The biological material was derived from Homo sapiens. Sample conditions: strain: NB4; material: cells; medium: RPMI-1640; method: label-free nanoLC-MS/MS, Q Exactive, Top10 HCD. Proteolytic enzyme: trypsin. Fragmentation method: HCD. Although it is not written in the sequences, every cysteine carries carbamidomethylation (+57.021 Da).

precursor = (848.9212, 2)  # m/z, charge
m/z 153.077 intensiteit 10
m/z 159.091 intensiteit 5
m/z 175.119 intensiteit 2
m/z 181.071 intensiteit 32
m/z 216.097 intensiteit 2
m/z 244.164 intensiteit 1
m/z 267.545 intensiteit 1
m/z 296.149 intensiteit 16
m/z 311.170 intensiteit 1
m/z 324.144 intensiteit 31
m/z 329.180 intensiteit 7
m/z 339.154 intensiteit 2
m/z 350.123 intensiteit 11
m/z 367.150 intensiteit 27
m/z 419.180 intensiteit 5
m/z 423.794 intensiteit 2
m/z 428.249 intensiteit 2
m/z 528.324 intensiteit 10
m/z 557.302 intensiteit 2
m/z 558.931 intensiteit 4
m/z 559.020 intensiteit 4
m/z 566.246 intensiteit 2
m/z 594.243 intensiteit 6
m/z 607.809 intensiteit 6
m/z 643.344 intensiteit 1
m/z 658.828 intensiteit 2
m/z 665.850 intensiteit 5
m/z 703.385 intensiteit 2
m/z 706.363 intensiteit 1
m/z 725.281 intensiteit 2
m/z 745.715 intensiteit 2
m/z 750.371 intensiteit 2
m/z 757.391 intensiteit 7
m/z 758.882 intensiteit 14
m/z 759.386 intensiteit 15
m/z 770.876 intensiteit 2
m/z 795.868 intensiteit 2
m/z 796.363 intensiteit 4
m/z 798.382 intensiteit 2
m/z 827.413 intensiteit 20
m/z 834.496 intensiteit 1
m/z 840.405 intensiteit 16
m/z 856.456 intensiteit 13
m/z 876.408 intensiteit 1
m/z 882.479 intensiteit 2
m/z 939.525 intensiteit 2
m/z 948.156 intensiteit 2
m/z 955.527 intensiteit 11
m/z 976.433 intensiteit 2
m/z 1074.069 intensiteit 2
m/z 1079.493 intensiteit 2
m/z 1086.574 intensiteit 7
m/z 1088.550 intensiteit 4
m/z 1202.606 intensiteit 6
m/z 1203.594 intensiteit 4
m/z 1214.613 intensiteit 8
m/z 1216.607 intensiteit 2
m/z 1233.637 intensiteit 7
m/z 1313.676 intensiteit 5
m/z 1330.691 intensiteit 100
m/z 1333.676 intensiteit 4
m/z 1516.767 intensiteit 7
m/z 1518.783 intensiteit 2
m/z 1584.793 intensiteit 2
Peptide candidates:
1) [Carbamyl]-HWPFMVVNDAGRPK [99%]
Mods: carbamylation on the N-terminus
Monoisotopic mass: 1695.8304 Da
Mass error: -1.5 ppm
Share of listed intensity explained: 61%
Organism: Homo sapiens
Neutral mass: 1695.828 Da
Peak annotations:
m/z 153.077 intensiteit 10 <a1>
m/z 159.091 intensiteit 5 <imm(W)>
m/z 175.119 intensiteit 2 <unknown>
m/z 181.071 intensiteit 32 <b1>
m/z 216.097 intensiteit 2 <unknown>
m/z 244.164 intensiteit 1 <y2>
m/z 267.545 intensiteit 1 <unknown>
m/z 296.149 intensiteit 16 <unknown>
m/z 311.170 intensiteit 1 <unknown>
m/z 324.144 intensiteit 31 <unknown>
m/z 329.180 intensiteit 7 <unknown>
m/z 339.154 intensiteit 2 <a2>
m/z 350.123 intensiteit 11 <unknown>
m/z 367.150 intensiteit 27 <b2>
m/z 419.180 intensiteit 5 <unknown>
m/z 423.794 intensiteit 2 <unknown>
m/z 428.249 intensiteit 2 <unknown>
m/z 528.324 intensiteit 10 <y5>
m/z 557.302 intensiteit 2 <unknown>
m/z 558.931 intensiteit 4 <unknown>
m/z 559.020 intensiteit 4 <unknown>
m/z 566.246 intensiteit 2 <unknown>
m/z 594.243 intensiteit 6 <unknown>
m/z 607.809 intensiteit 6 <unknown>
m/z 643.344 intensiteit 1 <y6>
m/z 658.828 intensiteit 2 <unknown>
m/z 665.850 intensiteit 5 <y12^2>
m/z 703.385 intensiteit 2 <unknown>
m/z 706.363 intensiteit 1 <unknown>
m/z 725.281 intensiteit 2 <unknown>
m/z 745.715 intensiteit 2 <unknown>
m/z 750.371 intensiteit 2 <y13-17^2>
m/z 757.391 intensiteit 7 <y7>
m/z 758.882 intensiteit 14 <y13^2>
m/z 759.386 intensiteit 15 <y13^2 isotope>
m/z 770.876 intensiteit 2 <unknown>
m/z 795.868 intensiteit 2 <unknown>
m/z 796.363 intensiteit 4 <unknown>
m/z 798.382 intensiteit 2 <unknown>
m/z 827.413 intensiteit 20 <unknown>
m/z 834.496 intensiteit 1 <unknown>
m/z 840.405 intensiteit 16 <precursor-17^2>
m/z 856.456 intensiteit 13 <y8>
m/z 876.408 intensiteit 1 <unknown>
m/z 882.479 intensiteit 2 <unknown>
m/z 939.525 intensiteit 2 <unknown>
m/z 948.156 intensiteit 2 <unknown>
m/z 955.527 intensiteit 11 <y9>
m/z 976.433 intensiteit 2 <unknown>
m/z 1074.069 intensiteit 2 <unknown>
m/z 1079.493 intensiteit 2 <unknown>
m/z 1086.574 intensiteit 7 <y10>
m/z 1088.550 intensiteit 4 <unknown>
m/z 1202.606 intensiteit 6 <unknown>
m/z 1203.594 intensiteit 4 <unknown>
m/z 1214.613 intensiteit 8 <unknown>
m/z 1216.607 intensiteit 2 <y11-17>
m/z 1233.637 intensiteit 7 <y11>
m/z 1313.676 intensiteit 5 <unknown>
m/z 1330.691 intensiteit 100 <y12>
m/z 1333.676 intensiteit 4 <unknown>
m/z 1516.767 intensiteit 7 <y13>
m/z 1518.783 intensiteit 2 <unknown>
m/z 1584.793 intensiteit 2 <unknown>